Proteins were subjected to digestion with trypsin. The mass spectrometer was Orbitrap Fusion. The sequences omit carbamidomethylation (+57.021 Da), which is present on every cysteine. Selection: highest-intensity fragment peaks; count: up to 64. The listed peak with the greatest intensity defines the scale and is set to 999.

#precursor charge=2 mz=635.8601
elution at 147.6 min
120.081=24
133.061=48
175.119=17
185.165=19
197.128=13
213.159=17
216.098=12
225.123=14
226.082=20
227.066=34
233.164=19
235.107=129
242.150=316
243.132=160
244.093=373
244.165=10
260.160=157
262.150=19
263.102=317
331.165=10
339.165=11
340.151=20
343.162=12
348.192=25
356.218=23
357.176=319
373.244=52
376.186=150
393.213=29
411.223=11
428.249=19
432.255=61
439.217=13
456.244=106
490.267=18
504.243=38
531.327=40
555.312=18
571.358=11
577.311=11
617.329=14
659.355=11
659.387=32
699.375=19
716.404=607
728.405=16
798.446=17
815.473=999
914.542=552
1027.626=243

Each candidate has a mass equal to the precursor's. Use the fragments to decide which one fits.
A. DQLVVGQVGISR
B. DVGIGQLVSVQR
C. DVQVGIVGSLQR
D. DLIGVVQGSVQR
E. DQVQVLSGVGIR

The answer is A, DQLVVGQVGISR.

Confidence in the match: very high
Explained peaks: y1 (175.119); y2 (262.150); y4 (432.255); y5 (531.327); y6 (659.387); y7 (716.404); y8 (815.473); y9 (914.542); y10 (1027.626); b2 (244.093); b3 (357.176); b4 (456.244); b5 (555.312); y7-NH3 (699.375); y8-NH3 (798.446); b2-H2O (226.082); b2-NH3 (227.066); b3-H2O (339.165); b3-NH3 (340.151); b4-NH3 (439.217); a2 (216.098); a4 (428.249); LV-CO internal (185.165); LV internal (213.159); QL internal (242.150)